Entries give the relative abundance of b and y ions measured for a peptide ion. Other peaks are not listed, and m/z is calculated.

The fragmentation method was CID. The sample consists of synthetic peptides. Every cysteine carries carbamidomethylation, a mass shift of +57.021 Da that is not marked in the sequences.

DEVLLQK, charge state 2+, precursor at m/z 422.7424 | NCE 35
600.408, 100 y_5; 245.077, 69 b_2; 501.340, 49 y_4
344.145, 24 b_3; 388.255, 19 y_3; 457.229, 9 b_4
570.313, 7 b_5; 275.171, 6 y_2; 698.372, 5 b_6
147.113, 3 y_1; 365.229, 1 y_6^2

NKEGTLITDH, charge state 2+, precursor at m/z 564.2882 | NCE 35
756.389, 100 y_7; 885.431, 90 y_8; 372.188, 49 b_3
972.500, 30 b_9; 507.267, 23 y_9^2; 485.235, 18 y_4
243.145, 17 b_2; 598.320, 15 y_5; 643.341, 11 b_6
699.367, 10 y_6; 271.104, 7 y_2; 530.257, 7 b_5
857.473, 7 b_8; 486.753, 6 b_9^2; 429.209, 3 b_4

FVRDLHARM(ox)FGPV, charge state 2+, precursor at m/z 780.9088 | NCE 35
518.272, 100 b_4; 1043.546, 68 y_9; 722.365, 26 y_6
673.843, 22 b_11^2; 631.356, 21 b_5; 645.332, 20 b_10^2
403.245, 15 b_3; 498.280, 14 b_8^2; 1158.572, 14 y_10
571.798, 13 b_9^2; 930.461, 12 y_8; 657.840, 9 y_11^2
768.415, 9 b_6; 995.553, 9 b_8; 839.452, 8 b_7
566.264, 7 y_5; 272.160, 5 y_3; 420.230, 5 b_7^2
419.229, 4 y_4; 465.734, 4 y_8^2; 579.790, 4 y_10^2
793.403, 4 y_7; 247.144, 2 b_2; 361.686, 2 y_6^2
522.276, 2 y_9^2; 707.375, 2 y_12^2

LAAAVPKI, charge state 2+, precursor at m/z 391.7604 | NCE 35
598.392, 100 y_6; 185.128, 45 b_2; 357.250, 27 y_3
527.355, 21 y_5; 456.318, 20 y_4; 426.271, 17 b_5
327.203, 14 b_4; 256.166, 13 b_3; 299.700, 11 y_6^2
669.429, 9 y_7; 326.213, 6 b_7^2; 651.419, 6 b_7
335.218, 5 y_7^2; 132.102, 4 y_1; 260.197, 2 y_2
523.324, 2 b_6; 228.663, 1 y_4^2

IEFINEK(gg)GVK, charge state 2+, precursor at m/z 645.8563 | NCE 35
524.793, 100 y_8^2; 788.426, 78 y_6; 1048.579, 66 y_8
390.202, 32 b_3; 901.510, 32 y_7; 243.134, 30 b_2
589.314, 25 y_9^2; 545.341, 17 y_4; 674.383, 16 y_5
1144.600, 15 b_9; 617.329, 12 b_5; 303.203, 11 y_3
503.286, 8 b_4; 988.510, 8 b_7; 746.372, 6 b_6
1177.621, 3 y_9; 451.259, 2 y_7^2; 572.803, 2 b_9^2
1045.531, 2 b_8; 246.181, 1 y_2

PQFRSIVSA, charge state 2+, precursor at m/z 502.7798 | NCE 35
414.740, 100 b_7^2; 828.473, 79 b_7; 458.256, 56 b_8^2
729.404, 46 b_6; 365.206, 42 b_6^2; 779.441, 37 y_7
177.087, 17 y_2; 226.119, 14 b_2; 632.373, 11 y_6
476.271, 9 y_5; 529.288, 8 b_4; 616.320, 8 b_5
373.187, 7 b_3; 907.500, 7 y_8; 276.155, 6 y_3
308.664, 4 b_5^2; 389.239, 4 y_4; 390.224, 4 y_7^2
454.253, 4 y_8^2; 915.505, 3 b_8; 265.148, 2 b_4^2
316.690, 2 y_6^2

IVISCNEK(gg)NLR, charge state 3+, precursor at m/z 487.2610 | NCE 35
624.312, 100 y_9^2; 567.770, 10 y_8^2; 213.160, 8 b_2
673.846, 5 y_10^2; 524.254, 2 y_7^2

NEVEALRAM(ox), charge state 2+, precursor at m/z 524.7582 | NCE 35
706.355, 100 y_6; 805.424, 80 y_7; 343.161, 63 b_3
393.191, 54 y_3; 244.093, 47 b_2; 506.276, 44 y_4
577.313, 35 y_5; 812.426, 27 b_7; 656.325, 26 b_6
472.204, 21 b_4; 237.090, 14 y_2; 883.463, 14 b_8
543.241, 11 b_5; 166.053, 8 y_1; 442.235, 6 b_8^2
403.215, 4 y_7^2; 467.737, 4 y_8^2

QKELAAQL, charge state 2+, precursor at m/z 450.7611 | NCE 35
402.235, 100 y_4; 515.319, 71 y_5; 386.732, 43 y_7^2
386.203, 39 b_3; 385.214, 31 b_7^2; 260.160, 10 y_2
331.198, 10 y_3; 570.325, 6 b_5; 641.362, 6 b_6
769.420, 6 b_7; 132.102, 4 y_1; 499.287, 4 b_4
644.361, 4 y_6